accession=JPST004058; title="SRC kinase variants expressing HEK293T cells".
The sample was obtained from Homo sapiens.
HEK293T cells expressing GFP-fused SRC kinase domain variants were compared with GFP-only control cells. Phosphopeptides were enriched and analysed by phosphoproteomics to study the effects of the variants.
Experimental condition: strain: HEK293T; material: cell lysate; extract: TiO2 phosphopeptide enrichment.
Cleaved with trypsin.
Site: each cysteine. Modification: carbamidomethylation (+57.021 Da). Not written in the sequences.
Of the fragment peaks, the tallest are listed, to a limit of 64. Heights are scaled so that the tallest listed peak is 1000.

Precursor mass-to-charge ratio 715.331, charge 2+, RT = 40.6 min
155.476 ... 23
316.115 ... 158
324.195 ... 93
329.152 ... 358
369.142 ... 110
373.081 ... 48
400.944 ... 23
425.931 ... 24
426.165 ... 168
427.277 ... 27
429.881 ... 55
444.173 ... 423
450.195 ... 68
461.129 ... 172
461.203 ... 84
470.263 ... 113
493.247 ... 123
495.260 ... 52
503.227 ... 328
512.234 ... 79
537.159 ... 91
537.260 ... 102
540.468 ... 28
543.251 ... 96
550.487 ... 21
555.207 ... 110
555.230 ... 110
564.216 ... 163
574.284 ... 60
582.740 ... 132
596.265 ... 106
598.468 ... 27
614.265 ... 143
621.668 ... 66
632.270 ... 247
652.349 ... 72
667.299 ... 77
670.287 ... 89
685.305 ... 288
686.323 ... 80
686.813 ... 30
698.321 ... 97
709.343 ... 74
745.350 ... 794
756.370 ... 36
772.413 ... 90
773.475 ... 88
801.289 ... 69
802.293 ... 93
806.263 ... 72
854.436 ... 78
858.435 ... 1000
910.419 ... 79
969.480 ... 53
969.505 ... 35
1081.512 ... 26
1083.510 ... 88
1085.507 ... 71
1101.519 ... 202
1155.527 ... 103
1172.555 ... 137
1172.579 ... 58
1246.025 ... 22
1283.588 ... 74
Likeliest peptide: GAEADQIIEY[Phospho]LK
Assignment confidence: 0.99
PTMs: phosphorylation on Y10
Elemental formula: C60H97N14O24P
Backbone bonds with an ion: 8 of 11
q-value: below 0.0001
Protein's organism: Homo sapiens
Neutral mass: 1428.647 Da
Order not fixed by the main ion series: A2-E3, Y10-K12
Ion assignments: 316.115 -> internal-EAD, 373.081 -> internal-EY[Phospho], 426.165 -> b5-H2O, 444.173 -> b5, 470.263 -> internal-DQII, 503.227 -> y3, 555.207 -> b6-NH3, 614.265 -> y4-H2O, 632.270 -> y4, 667.299 -> b7-H2O, 685.305 -> b7, 686.813 -> y11²⁺, 745.350 -> y5, 858.435 -> y6, 910.419 -> b9-NH3, 969.480 -> y7-NH3, 1083.510 -> y8-H2O, 1101.519 -> y8, 1155.527 -> y9-NH3, 1172.555 -> y9, 1283.588 -> y10-H2O